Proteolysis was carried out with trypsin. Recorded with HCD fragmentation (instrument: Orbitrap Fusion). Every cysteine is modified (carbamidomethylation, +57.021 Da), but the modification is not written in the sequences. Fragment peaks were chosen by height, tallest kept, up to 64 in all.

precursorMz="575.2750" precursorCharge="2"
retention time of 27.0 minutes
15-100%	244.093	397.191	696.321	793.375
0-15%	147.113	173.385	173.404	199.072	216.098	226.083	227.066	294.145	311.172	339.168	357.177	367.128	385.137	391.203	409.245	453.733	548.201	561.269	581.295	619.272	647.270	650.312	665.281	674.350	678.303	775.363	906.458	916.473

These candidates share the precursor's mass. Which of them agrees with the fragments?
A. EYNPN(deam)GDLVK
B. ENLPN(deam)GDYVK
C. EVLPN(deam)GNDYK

Select B (ENLPN(deam)GDYVK).

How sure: almost certain, 99%
Fragment matches:
ion	m/z
y1	147.113
y3	409.245
y5	581.295
y6	696.321
y7	793.375
y7^2	397.191
y8	906.458
y8^2	453.733
b2	244.093
b3	357.177
y7-18	775.363
b2-18	226.083
b2-17	227.066
b3-18	339.168
a2	216.098
int(PN(deam)GD)	385.137
int(PN(deam)GDY)	548.201
int(PN(deam)GDYV)	647.270